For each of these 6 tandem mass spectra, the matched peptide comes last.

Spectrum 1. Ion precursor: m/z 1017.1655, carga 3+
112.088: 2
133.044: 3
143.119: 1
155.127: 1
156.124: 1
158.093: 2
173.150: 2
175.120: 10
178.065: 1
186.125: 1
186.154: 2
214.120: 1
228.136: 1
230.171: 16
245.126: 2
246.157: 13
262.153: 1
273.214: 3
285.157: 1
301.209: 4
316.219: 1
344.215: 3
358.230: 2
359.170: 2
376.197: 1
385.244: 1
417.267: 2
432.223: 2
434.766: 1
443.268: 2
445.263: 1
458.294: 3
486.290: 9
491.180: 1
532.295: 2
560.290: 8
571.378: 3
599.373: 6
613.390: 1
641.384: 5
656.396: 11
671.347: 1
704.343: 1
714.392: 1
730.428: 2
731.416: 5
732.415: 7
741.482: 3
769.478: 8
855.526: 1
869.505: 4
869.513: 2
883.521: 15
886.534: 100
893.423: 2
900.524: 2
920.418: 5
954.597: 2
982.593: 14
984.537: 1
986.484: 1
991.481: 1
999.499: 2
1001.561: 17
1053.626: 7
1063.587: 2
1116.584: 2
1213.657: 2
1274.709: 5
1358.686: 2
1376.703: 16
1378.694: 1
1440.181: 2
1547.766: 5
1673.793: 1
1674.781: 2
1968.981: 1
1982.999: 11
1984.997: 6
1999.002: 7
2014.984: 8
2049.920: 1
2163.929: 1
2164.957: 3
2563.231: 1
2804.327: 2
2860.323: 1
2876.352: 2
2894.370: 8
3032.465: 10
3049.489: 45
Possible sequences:
  [+229.1629]-AGQLGLNVAC[+57.0215]C[+57.0215]EGNPYDDPK[+229.1629]GEAR: 99%
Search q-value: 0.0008
Ion assignments: {"y1": 175.120, "y2": 246.157, "y4": 432.223, "y6": 886.534, "y7": 1001.561, "y8": 1116.584, "y10": 1376.703, "y12": 1547.766, "b1": 301.209, "b2": 358.230, "b3": 486.290, "b4": 599.373, "b5": 656.396, "b6": 769.478, "b7": 883.521, "b8": 982.593, "b9": 1053.626, "b10": 1213.657, "b14": 1673.793, "b22": 2804.327, "y1-NH3": 158.093, "y6-NH3": 869.505, "y6-H2O^2": 434.766, "y7-NH3": 984.537, "y10-H2O": 1358.686, "y16-H2O": 2049.920, "a1": 273.214, "a3": 458.294, "a4": 571.378, "a6": 741.482, "a7": 855.526, "a8": 954.597, "p": 3049.489, "int(NV-CO)": 186.125, "int(NV)": 214.120, "int(LN)": 228.136, "int(GLN)": 285.157, "int(VAC[+57.0215]C[+57.0215])": 491.180, "int(PK[+229.1629]GE)": 641.384, "Imm-R-NH3": 112.088, "Imm-C(cam)": 133.044, "whole tag": 230.171}

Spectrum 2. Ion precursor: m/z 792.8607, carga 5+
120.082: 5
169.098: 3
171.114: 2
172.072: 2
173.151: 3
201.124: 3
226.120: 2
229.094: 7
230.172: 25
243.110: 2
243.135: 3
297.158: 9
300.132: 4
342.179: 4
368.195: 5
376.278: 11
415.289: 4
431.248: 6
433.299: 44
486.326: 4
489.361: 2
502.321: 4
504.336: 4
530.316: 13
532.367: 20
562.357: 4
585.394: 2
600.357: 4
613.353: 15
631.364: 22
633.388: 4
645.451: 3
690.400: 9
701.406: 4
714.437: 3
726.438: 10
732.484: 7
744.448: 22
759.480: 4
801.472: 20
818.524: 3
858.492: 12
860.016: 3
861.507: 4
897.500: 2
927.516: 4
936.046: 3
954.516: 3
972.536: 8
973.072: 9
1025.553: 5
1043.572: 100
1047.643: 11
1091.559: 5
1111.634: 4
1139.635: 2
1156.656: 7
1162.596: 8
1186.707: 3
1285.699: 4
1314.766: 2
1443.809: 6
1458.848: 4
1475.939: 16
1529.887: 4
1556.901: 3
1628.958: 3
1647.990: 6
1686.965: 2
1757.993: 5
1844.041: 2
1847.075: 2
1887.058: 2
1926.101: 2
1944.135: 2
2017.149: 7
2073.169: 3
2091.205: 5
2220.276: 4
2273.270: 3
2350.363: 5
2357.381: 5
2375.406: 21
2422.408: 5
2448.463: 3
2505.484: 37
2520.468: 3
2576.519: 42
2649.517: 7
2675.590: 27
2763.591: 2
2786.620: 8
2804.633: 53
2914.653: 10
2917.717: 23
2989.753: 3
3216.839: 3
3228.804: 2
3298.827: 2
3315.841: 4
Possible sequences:
  [+229.1629]-SNVTLGGNAIEVAGK[+229.1629]FPQAGDK[+229.1629]APAFSLVGK[+229.1629]: 99%
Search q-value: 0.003
Ion assignments: {"y1": 376.278, "y2": 433.299, "y3": 532.367, "y4": 645.451, "y5": 732.484, "y8": 1047.643, "y10": 1475.939, "y12": 1647.990, "y13^2": 860.016, "y14": 1847.075, "y15": 1944.135, "y16": 2091.205, "y17": 2448.463, "y18": 2505.484, "y19": 2576.519, "y20": 2675.590, "y21": 2804.633, "y22": 2917.717, "y26": 3216.839, "b2": 431.248, "b3": 530.316, "b4": 631.364, "b5": 744.448, "b6": 801.472, "b7": 858.492, "b8": 972.536, "b9": 1043.572, "b10": 1156.656, "b11": 1285.699, "b16": 2017.149, "b26": 3228.804, "b27": 3315.841, "y2-H2O": 415.289, "y21-H2O": 2786.620, "b4-H2O": 613.353, "b5-H2O": 726.438, "b8-H2O": 954.516, "b9-H2O": 1025.553, "b10-NH3": 1139.635, "b27-NH3": 3298.827, "a3": 502.321, "int(AP)": 169.098, "int(LG)": 171.114, "int(GN)": 172.072, "int(VT)": 201.124, "int(PQ)": 226.120, "int(GGN)": 229.094, "int(GNA)": 243.110, "int(IE)": 243.135, "int(PQA)": 297.158, "int(GGNA)": 300.132, "int(LGGN)": 342.179, "int(AGK[+229.1629])": 486.326, "int(GK[+229.1629]F)": 562.357, "int(VAGK[+229.1629])": 585.394, "Imm-F": 120.082, "whole tag": 230.172}

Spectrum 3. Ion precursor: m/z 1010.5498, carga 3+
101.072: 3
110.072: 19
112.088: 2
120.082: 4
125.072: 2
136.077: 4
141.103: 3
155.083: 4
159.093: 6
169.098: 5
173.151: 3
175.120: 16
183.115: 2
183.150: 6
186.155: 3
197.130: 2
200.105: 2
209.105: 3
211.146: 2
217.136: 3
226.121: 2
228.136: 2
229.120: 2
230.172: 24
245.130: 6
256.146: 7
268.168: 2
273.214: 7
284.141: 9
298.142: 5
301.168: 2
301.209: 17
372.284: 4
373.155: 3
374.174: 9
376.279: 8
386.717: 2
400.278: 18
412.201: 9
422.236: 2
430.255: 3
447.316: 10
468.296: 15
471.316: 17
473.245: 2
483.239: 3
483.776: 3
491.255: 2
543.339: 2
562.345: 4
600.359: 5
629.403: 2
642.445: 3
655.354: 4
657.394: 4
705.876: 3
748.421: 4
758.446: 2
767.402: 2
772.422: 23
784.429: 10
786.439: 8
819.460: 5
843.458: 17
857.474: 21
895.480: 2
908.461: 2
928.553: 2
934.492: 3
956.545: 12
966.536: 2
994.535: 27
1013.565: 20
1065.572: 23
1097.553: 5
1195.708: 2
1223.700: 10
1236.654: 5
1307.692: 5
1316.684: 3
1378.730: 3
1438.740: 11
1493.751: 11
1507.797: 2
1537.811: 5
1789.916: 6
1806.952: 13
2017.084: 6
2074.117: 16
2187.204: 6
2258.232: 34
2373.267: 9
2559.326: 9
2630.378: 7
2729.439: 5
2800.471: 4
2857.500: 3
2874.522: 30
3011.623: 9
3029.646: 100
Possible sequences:
  [+229.1629]-AVAWDALGPLPWQAAGLAVEC[+57.0215]RPPVR: 99%
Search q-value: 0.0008
Ion assignments: {"y1": 175.120, "y4": 468.296, "y6": 784.429, "y16": 1806.952, "y18": 2017.084, "y19": 2074.117, "y20": 2187.204, "y21": 2258.232, "y22": 2373.267, "y23": 2559.326, "y24": 2630.378, "y25": 2729.439, "b1": 301.209, "b2": 400.278, "b3": 471.316, "b4": 657.394, "b5": 772.422, "b6": 843.458, "b7": 956.545, "b8": 1013.565, "b10": 1223.700, "b24^2": 1378.730, "y6-NH3": 767.402, "y8-H2O": 994.535, "y9-H2O": 1065.572, "y11-NH3": 1236.654, "y12-NH3": 1307.692, "y16-NH3": 1789.916, "a1": 273.214, "a2": 372.284, "a4": 629.403, "a7": 928.553, "a10": 1195.708, "p": 3029.646, "int(GP)": 155.083, "int(PL-CO)": 183.150, "int(PV)": 197.130, "int(QA)": 200.105, "int(PL)": 211.146, "int(VE)": 229.120, "int(PW-CO)": 256.146, "int(LGP)": 268.168, "int(PW)": 284.141, "int(AWD)": 373.155, "int(PWQ)": 412.201, "int(PWQA)": 483.239, "Imm-Q": 101.072, "Imm-R-NH3": 112.088, "Imm-W": 159.093, "whole tag": 230.172}

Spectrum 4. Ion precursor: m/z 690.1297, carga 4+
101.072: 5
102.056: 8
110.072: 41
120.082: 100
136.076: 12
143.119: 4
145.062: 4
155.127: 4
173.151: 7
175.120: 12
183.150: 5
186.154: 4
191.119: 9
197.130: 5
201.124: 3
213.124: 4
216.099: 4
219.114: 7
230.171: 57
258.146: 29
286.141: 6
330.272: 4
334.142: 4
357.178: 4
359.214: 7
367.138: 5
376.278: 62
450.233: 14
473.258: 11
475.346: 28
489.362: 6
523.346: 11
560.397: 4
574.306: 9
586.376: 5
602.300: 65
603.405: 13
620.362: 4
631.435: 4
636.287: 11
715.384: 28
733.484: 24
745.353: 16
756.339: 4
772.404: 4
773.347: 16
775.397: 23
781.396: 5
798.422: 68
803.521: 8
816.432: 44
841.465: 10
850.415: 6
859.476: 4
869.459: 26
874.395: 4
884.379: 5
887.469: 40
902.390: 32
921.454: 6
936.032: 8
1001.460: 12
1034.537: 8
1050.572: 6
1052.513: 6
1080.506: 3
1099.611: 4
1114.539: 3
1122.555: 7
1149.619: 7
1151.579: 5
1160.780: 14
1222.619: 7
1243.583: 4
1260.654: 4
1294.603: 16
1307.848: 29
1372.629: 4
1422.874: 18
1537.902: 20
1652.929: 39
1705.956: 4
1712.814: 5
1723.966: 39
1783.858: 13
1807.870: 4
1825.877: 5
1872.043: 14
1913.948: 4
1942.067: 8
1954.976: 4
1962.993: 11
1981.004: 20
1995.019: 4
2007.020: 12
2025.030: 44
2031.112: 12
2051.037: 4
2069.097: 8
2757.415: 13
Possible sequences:
  [+229.1629]-ENELTAFADDDFK[+229.1629]LSQVK[+229.1629]: 99%
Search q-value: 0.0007
Ion assignments: {"y1": 376.278, "y2": 475.346, "y3": 603.405, "y5": 803.521, "y6": 1160.780, "y7": 1307.848, "y8": 1422.874, "y9": 1537.902, "y10": 1652.929, "y11": 1723.966, "y13": 1942.067, "b1": 359.214, "b2": 473.258, "b3": 602.300, "b4": 715.384, "b5": 816.432, "b6": 887.469, "b7": 1034.537, "b13": 1954.976, "y3-NH3": 586.376, "y11-H2O": 1705.956, "b5-H2O": 798.422, "b6-H2O": 869.459, "b14-NH3": 2051.037, "a3": 574.306, "a6": 859.476, "int(AF-CO)": 191.119, "int(LS)": 201.124, "int(SQ)": 216.099, "int(AF)": 219.114, "int(FAD)": 334.142, "int(NEL)": 357.178, "int(DFK[+229.1629])": 620.362, "Imm-Q": 101.072, "Imm-E": 102.056, "Imm-F": 120.082, "whole tag": 230.171}

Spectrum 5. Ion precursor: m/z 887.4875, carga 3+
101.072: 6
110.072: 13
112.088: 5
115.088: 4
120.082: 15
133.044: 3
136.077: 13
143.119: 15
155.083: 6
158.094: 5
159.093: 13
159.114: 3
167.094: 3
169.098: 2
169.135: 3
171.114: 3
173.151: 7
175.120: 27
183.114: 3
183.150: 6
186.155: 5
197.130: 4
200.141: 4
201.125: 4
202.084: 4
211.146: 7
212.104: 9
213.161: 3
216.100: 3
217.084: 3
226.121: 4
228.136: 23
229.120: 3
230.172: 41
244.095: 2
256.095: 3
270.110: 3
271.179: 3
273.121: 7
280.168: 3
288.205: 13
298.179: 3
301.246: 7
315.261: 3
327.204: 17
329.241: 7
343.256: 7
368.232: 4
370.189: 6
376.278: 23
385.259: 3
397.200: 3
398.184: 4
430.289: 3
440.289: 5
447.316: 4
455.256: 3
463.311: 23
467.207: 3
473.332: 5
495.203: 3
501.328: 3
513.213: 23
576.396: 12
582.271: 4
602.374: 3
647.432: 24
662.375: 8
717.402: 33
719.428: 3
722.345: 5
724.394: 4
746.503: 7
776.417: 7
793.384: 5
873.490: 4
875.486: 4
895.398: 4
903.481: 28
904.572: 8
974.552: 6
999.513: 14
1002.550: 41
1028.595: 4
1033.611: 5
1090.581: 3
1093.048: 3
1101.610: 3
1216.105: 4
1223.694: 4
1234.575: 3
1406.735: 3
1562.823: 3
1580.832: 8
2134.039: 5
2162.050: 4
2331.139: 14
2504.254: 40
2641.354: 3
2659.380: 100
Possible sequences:
  [+229.1629]-ISATDWVPGGWDIEGTVALSK[+229.1629]: 90%
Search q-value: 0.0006
Ion assignments: {"y1": 376.278, "y2": 463.311, "y3": 576.396, "y4": 647.432, "y5": 746.503, "y7": 904.572, "y8": 1033.611, "b1": 343.256, "b2": 430.289, "b3": 501.328, "b4": 602.374, "b5": 717.402, "b6": 903.481, "b7": 1002.550, "a1": 315.261, "a3": 473.332, "a6": 875.486, "a7": 974.552, "int(PGG)": 212.104, "int(PGGW)": 398.184, "int(PGGWD)": 513.213, "Imm-W": 159.093, "whole tag": 230.172}

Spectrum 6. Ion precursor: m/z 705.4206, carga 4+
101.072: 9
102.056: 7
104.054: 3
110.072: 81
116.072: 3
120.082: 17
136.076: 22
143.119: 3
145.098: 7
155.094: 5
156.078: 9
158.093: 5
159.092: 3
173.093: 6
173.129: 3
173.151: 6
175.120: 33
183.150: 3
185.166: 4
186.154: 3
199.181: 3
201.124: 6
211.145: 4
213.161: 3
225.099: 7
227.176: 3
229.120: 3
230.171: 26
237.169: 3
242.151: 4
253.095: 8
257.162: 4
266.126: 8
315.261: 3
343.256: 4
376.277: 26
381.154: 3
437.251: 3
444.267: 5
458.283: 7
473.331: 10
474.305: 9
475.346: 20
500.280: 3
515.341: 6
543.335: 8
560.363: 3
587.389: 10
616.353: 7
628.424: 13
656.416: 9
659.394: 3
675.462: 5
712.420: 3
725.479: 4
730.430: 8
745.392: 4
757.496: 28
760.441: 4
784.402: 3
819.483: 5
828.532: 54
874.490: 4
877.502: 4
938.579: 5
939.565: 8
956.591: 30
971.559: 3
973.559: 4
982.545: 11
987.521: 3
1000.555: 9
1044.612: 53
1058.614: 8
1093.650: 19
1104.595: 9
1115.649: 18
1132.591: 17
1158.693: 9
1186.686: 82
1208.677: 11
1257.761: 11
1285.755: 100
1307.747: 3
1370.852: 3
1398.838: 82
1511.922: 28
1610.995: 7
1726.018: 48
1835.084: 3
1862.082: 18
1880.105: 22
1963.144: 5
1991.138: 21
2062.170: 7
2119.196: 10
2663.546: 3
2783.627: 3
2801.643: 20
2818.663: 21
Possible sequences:
  [+229.1629]-LDK[+229.1629]NDAAVLLVDHQAGLLSLVR: 99%
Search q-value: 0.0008
Ion assignments: {"y1": 175.120, "y4": 474.305, "y5": 587.389, "y7": 757.496, "y8": 828.532, "y9": 956.591, "y10": 1093.650, "y11": 1208.677, "y12": 1307.747, "b1": 343.256, "b2": 458.283, "b5": 1044.612, "b6": 1115.649, "b7": 1186.686, "b8": 1285.755, "b9": 1398.838, "b10": 1511.922, "b11": 1610.995, "b12": 1726.018, "b14": 1991.138, "b15": 2062.170, "b16": 2119.196, "y1-NH3": 158.093, "y2-NH3": 257.162, "y9-H2O": 938.579, "y9-NH3": 939.565, "a1": 315.261, "a7": 1158.693, "a8": 1257.761, "a9": 1370.852, "a14": 1963.144, "p": 2818.663, "int(LS-CO)": 173.129, "int(VL-CO)": 185.166, "int(LL-CO)": 199.181, "int(LS)": 201.124, "int(VL)": 213.161, "int(DH-CO)": 225.099, "int(LL)": 227.176, "int(AAV)": 242.151, "int(DH)": 253.095, "int(HQ)": 266.126, "int(DHQ)": 381.154, "Imm-Q": 101.072, "Imm-H": 110.072, "whole tag": 230.171}

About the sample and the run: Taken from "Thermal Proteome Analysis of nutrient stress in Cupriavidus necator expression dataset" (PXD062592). The sample comes from Cupriavidus necator H16. Digestion was done with trypsin. Instrument of acquisition: Q Exactive. Multiply charged fragments may be listed at their singly charged m/z, since the data were charge-deconvoluted.